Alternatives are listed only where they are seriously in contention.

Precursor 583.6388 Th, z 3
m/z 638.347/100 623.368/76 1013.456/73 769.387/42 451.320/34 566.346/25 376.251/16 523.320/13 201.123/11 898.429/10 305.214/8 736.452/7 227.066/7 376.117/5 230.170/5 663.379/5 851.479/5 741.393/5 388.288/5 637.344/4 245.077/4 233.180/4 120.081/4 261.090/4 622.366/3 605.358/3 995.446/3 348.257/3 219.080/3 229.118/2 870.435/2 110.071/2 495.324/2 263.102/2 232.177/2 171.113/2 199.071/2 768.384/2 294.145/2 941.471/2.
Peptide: [TMTpro]-AFDMEDLGDK[TMTpro]
Assignment confidence: 0.99
Other contenders: nothing close
Modified residues: a TMTpro tag on the N-terminus and a TMTpro tag on K10
Chemical formula: C64[13C]14H123N13[15N]4O25S
Precursor mass error: -0.1 ppm
Matched intensity: 92%
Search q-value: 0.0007
From protein: CDGSH iron-sulfur domain-containing protein 1 (Cisd1, B0K020)
Position in protein: 59-68
Neutral mass: 1747.895 Da
Termini: one end was not made by the enzyme
Residues whose order the peaks leave open: none
Fragment matches: 120.08 (immonium F), 171.11 (LG internal), 201.12 (DL-28 internal), 227.07 (ED-18 internal), 229.12 (DL internal), 245.08 (ED internal), 261.09 (ME internal), 263.10 (FD internal), 305.21 (tag ion), 348.26 (a1), 376.12 (DME internal), 376.25 (b1), 451.32 (y1), 495.32 (a2), 523.32 (b2), 566.35 (y2), 605.36 (y3-18), 623.37 (y3), 638.35 (b3), 736.45 (y4), 741.39 (a4), 769.39 (b4), 851.48 (y5), 870.44 (a5), 898.43 (b5), 995.45 (b6-18), 1013.46 (b6)

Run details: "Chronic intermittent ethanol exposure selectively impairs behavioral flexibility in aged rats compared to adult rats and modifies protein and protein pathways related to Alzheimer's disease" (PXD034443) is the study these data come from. Species sampled: Rattus norvegicus. Experimental condition: material: hippocampus; time: aged (70 weeks old at start); tmt mix: ethanol gavage and water gavage rats; fraction: 20. Protease for the digest: trypsin. Instrument = Q Exactive HF.